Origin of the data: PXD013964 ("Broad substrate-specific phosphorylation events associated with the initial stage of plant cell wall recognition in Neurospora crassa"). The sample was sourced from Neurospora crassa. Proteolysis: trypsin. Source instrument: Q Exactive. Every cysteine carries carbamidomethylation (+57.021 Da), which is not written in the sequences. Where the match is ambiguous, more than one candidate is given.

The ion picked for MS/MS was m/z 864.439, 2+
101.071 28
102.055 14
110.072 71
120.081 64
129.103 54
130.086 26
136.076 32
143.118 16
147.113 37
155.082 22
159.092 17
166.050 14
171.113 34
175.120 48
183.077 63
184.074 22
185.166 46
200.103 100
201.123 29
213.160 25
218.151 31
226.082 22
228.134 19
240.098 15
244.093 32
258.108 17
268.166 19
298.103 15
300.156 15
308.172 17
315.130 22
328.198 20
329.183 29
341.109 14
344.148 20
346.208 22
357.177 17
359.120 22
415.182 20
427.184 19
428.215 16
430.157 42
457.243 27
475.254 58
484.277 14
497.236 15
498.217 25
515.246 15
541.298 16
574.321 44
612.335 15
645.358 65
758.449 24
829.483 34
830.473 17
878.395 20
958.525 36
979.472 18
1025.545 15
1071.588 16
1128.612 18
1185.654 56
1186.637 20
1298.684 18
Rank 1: AQDDLGGLEALAVEQAK (confident, 99%)
Molecular formula: C73H122N20O28; Monoisotopic mass: 1726.8737 Da; Backbone bonds with an ion: 15 of 16; Protein: Mitochondrial fusion and transport protein Ugo1 (NCU07793, Q1K636); Location: 109-125; Organism: Neurospora crassa; Neutral mass: 1726.863 Da; Order taken from the database: A1-Q2
Peak assignments: 200.103: b2 | 645.358: y6 | 183.077: b2-NH3 | 475.254: y4 | 1185.654: y12 | 129.103: y1-H2O | 574.321: y5 | 430.157: b4 | 147.113: y1 | 958.525: y9 | 171.113: internal LG | 829.483: y8 | 244.093: internal QD | 218.151: y2 | 329.183: y3-NH3 | 201.123: y2-NH3 | 101.071: imm. Q | 457.243: y4-H2O | 130.086: y1-NH3 | 758.449: y7 | 346.208: y3 | 315.130: b3 | 359.120: internal QDD | 328.198: y3-H2O | 344.148: internal DDL | 228.134: internal LGG | 1128.612: y11 | 357.177: internal VEQ | 258.108: internal EQ | 428.215: internal AVEQ | 143.118: internal LG-CO | 1071.588: y10 | 300.156: internal GLE | 240.098: internal EQ-H2O | 298.103: b3-NH3 | 102.055: imm. E